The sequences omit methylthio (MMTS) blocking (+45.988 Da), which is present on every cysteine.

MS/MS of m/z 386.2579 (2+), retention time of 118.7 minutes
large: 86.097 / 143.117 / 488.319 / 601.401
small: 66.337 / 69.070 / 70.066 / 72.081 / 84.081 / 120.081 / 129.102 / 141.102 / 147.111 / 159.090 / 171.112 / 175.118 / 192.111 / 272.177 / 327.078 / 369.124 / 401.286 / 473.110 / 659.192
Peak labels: y1 = 175.118; y3 = 401.286; y4 = 488.319; y5 = 601.401; b2 = 171.112; a2 = 143.117; L/I immonium = 86.097
Rank 1: GLLSIIR [75%]; else GLISLLR [15%]
The sequence fits with Ile and with Leu.
Observed mass: 770.501 Da

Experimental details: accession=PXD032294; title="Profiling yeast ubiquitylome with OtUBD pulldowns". The origin of the sample is Saccharomyces cerevisiae. Sample conditions: material: whole cell lysate, affinity pulldown eluate; medium: YPD; time: mid-exponential phase. The peptides result from digestion with trypsin. Spectra were acquired on Q Exactive.